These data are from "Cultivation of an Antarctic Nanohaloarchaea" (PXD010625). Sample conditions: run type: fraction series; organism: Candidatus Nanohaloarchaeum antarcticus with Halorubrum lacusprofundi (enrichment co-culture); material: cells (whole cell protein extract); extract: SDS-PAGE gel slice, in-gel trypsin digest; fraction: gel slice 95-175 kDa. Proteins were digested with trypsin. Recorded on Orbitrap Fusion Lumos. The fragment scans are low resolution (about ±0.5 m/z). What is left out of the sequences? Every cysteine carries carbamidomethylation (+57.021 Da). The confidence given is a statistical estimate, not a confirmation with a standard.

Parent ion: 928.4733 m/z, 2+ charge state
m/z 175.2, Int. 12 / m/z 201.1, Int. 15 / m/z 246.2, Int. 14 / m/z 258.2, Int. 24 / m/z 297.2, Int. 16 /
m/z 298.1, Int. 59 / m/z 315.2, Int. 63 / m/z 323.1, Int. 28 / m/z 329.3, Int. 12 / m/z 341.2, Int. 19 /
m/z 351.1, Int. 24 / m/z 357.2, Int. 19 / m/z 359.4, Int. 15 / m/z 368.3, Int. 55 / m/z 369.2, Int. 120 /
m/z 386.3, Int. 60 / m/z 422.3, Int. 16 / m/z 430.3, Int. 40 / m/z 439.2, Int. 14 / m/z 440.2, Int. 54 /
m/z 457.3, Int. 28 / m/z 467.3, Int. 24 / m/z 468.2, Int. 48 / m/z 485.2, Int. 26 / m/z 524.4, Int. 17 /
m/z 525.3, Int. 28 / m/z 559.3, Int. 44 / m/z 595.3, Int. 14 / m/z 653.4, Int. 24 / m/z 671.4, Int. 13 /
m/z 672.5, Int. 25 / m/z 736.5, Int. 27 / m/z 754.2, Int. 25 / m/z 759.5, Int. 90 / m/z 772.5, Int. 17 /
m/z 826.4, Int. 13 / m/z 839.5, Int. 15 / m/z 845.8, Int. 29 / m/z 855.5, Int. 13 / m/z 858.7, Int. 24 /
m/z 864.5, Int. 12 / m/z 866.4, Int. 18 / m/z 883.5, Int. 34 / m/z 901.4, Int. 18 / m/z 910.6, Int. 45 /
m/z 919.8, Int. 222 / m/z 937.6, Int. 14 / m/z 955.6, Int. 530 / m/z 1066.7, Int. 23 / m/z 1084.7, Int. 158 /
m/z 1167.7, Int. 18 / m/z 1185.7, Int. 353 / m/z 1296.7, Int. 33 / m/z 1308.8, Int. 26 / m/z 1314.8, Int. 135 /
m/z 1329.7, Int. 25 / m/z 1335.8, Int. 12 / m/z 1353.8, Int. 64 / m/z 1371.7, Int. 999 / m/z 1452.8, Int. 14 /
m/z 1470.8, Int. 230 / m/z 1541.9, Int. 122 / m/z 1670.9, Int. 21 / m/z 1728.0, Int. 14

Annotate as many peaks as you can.
175.2 -> y1+, 298.1 -> b3-NH3+, 315.2 -> b3+, 341.2 -> y3-H2O+, 359.4 -> y3+, 368.3 -> b4-H2O+, 369.2 -> b4-NH3+, 386.3 -> b4+, 430.3 -> y4+, 457.3 -> a5+, 467.3 -> b5-H2O+, 468.2 -> b5-NH3+, 485.2 -> b5+, 525.3 -> b6-NH3+, 559.3 -> y5+, 653.4 -> b7-H2O+, 671.4 -> b7+, 672.5 -> y6+, 759.5 -> y7+, 858.7 -> y8+, 883.5 -> b9-H2O+, 901.4 -> b9+, 919.8 -> precursor-H2O++, 937.6 -> y9-H2O+, 955.6 -> y9+, 1066.7 -> y10-H2O+, 1084.7 -> y10+, 1185.7 -> y11+, 1296.7 -> y12-H2O+, 1314.8 -> y12+, 1353.8 -> y13-H2O+, 1371.7 -> y13+, 1452.8 -> y14-H2O+, 1470.8 -> y14+, 1541.9 -> y15+, 1670.9 -> y16+

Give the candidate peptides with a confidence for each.
QGEAVGETEPVSIEAIAR
P(correct): 99%

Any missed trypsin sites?
None.